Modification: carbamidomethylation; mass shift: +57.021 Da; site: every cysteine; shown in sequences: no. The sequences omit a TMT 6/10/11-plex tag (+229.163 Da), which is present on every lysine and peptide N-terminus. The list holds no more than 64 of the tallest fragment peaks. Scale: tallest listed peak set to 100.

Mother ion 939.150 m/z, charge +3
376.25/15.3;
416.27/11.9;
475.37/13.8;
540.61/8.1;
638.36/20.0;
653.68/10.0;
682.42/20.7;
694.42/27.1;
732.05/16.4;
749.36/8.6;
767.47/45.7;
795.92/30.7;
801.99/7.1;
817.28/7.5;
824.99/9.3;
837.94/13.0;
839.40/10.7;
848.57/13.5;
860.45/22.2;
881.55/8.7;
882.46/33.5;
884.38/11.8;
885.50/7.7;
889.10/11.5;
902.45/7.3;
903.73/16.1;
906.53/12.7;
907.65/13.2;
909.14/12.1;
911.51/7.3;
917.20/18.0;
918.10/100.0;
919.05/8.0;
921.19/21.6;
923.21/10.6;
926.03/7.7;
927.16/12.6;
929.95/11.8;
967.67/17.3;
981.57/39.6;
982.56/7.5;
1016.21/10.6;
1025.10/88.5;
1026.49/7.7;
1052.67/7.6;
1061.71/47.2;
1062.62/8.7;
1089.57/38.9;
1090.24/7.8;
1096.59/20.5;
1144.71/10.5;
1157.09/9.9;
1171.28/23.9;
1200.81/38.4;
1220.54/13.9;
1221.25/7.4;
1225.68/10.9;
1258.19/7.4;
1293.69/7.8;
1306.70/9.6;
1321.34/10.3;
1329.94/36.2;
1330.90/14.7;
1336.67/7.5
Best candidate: ADYDRETLLGVQEDVDEYVK (0.99)
Modifications: only the fixed ones; Explained intensity: 66%; Backbone bonds with an ion: 14 of 19; Organism: Rattus norvegicus; Precursor neutral mass: 2814.428 Da; Order not fixed by the main ion series: Y3-D4, R5-L9
Explained peaks:
  376.25 y1
  416.27 b2
  475.37 y2
  638.36 y3
  682.42 b10++
  694.42 b4
  732.05 b11++
  767.47 y4
  795.92 b12++
  839.40 y19+++
  860.45 b13++
  882.46 y5
  909.14 b14-H2O++
  918.10 b14++
  967.67 b15++
  981.57 y6
  982.56 y6 isotope
  1016.21 b16-H2O++
  1025.10 b16++
  1061.71 y16++
  1089.57 b17++
  1096.59 y7
  1171.28 b18++
  1200.81 y18++
  1220.54 b19++
  1225.68 y8
  1258.19 y19++
  1306.70 b9
  1336.67 y9-NH3

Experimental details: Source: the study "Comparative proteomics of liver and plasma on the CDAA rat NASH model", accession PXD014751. Source species: Rattus norvegicus. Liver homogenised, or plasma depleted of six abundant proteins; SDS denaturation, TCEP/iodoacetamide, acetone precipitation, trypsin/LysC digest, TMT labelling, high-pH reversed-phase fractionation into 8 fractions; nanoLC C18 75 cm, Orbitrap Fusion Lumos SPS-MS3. Conditions of this sample: strain: Han Wistar (RjHan:WI); time: 12 weeks on diet; diet: CDAA and CSAA animals mixed in one TMT plex. The protease used was trypsin. Instrument: Orbitrap Fusion Lumos, CID. The fragment scans are low resolution (about ±0.5 m/z).